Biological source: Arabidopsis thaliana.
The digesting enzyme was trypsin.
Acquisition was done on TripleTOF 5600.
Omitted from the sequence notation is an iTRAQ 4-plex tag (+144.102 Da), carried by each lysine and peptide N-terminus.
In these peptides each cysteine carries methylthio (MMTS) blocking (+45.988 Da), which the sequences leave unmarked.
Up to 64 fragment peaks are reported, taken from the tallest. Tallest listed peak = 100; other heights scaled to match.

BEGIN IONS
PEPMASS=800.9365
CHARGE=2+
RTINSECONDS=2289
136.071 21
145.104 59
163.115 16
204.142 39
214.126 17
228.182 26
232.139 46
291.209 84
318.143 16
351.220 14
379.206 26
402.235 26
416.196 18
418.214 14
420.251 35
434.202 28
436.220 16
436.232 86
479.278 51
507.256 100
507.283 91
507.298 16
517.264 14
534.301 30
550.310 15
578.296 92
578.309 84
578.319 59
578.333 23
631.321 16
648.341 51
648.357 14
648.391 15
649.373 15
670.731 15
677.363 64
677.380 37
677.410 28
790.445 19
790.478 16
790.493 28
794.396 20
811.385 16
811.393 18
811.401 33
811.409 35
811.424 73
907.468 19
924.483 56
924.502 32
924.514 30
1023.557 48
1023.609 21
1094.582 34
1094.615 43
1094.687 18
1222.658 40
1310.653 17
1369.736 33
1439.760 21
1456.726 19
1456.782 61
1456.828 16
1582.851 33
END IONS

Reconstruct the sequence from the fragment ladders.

Given a precursor m/z of 800.9365 and a charge of 2+, the neutral mass equals 1599.858 Da.

Start at 19.018 (water plus a proton) and follow the y series from the C-terminus:
y2 420.251: +401.233 = a gap that could be E + K(+144.10)
y3 534.301: +114.050 = N
y4 648.341: +114.040 = N
y5 811.409: +163.068 = Y
y6 924.483: +113.074 = L/I
y7 1023.557: +99.074 = V
y8 1094.582: +71.025 = A
y 1222.658: +128.076 = a gap that could be Q, or A + G
y 1369.736: +147.078 = F
Step from the final y ion to the whole peptide (MH+): 231.13 = S with the terminal +144.10

From the N-terminus, the b series, with one proton (1.007) as its origin:
b1 232.139: +231.132 = S with the terminal +144.10
b2 379.206: +147.067 = F
b3 436.232: +57.026 = G
b5 578.309: +142.077 = a mass that would fit A + A
b6 677.380: +99.071 = V
b7 790.445: +113.065 = L/I
b 1310.653: +520.208 = unidentified residues
Taking water and the last b ion from MH+ leaves 272.20 = K(+144.10)

From b 436.232, y 1094.582 and the neutral mass: 71.06 = A
From b 1310.653, y 420.251 and the neutral mass: 129.03 = E

The assignment is SFGAAVIYNNEK, and calculation gives its mass as 1599.850 Da. The mass differences alone cannot distinguish L from I.

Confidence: 99%
Peak assignments:
* 436.232 = b3
* 578.309 = b5
* 924.483 = y6
* 648.341 = y4
* 1023.557 = y7
* 232.139 = b1
* 1222.658 = y10
* 677.380 = b6
* 420.251 = y2
* 811.409 = y5
* 1094.582 = y8
* 1369.736 = y11
* 534.301 = y3
* 379.206 = b2
* 907.468 = y6-NH3
* 790.445 = b7
* 1310.653 = b11
* 631.321 = y4-NH3
* 550.310 = a5
* 418.214 = b3-H2O
* 351.220 = a2
* 517.264 = y3-NH3